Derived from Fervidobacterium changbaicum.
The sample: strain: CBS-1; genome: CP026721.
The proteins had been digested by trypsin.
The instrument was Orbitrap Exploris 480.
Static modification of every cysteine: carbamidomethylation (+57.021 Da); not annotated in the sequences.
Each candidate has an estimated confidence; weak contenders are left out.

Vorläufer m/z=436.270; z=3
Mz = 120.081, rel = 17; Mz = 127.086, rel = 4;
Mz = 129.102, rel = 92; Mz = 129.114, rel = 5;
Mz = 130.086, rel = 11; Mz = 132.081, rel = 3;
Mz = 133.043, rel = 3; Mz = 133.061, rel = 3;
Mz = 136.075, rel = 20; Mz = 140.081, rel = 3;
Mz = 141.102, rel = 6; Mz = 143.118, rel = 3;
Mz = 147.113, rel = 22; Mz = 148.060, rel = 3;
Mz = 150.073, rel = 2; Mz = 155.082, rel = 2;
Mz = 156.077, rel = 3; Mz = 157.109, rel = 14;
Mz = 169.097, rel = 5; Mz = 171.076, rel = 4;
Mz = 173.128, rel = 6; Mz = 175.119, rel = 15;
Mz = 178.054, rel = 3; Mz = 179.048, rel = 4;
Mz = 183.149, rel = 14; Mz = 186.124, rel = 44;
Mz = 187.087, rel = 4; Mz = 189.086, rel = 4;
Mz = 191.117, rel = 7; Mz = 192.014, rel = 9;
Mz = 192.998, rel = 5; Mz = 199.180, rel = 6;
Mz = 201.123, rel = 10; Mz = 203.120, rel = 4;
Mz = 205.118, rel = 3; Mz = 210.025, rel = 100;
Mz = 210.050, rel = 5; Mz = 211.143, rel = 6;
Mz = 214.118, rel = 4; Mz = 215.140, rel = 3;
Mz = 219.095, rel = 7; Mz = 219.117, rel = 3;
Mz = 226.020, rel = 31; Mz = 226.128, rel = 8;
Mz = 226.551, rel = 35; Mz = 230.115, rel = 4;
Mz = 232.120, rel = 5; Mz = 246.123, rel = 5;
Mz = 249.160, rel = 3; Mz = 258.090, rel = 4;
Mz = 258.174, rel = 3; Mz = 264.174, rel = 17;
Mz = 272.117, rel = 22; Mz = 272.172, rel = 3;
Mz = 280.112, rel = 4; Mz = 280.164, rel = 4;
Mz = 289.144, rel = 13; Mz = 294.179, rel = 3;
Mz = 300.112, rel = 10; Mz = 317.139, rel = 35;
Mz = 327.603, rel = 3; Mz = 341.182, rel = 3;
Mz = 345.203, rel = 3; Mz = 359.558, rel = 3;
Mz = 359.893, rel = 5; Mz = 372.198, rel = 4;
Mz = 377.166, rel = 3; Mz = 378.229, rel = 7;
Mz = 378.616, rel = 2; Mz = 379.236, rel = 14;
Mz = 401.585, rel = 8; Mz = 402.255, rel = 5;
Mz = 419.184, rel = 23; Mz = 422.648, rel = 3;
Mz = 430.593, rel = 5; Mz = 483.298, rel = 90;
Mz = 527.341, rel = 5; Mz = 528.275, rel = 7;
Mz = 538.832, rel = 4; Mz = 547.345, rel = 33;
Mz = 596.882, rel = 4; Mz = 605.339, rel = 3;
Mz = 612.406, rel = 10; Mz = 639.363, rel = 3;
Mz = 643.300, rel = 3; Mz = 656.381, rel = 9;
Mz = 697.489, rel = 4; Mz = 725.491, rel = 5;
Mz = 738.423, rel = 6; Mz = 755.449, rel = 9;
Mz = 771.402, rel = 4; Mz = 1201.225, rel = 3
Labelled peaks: 483.30 [y(8) 2+], 186.12 [a(2)], 547.35 [y(9) 2+], 264.17 [y(4) 2+], 175.12 [y(1)], 157.11 [y(1)-H2O], 755.45 [y(6)], 656.38 [y(5)], 378.23 [y(6) 2+], 738.42 [y(6)-NH3], 129.11 [imm(R)], 430.59 [parent-NH3 3+], 527.34 [y(4)], 538.83 [y(9)-NH3 2+], 214.12 [b(2)], 596.88 [y(10) 2+], 272.17 [y(2)]
Call: NVKPIVEVRPR, 0.99
Mods: none; Monoisotopic mass: 1305.7881 Da; Backbone bonds with an ion: 8 of 10; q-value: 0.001; Species: Fervidobacterium changbaicum; Observed mass: 1305.788 Da; Order not shown by the fragments: P4-I5, V8-R9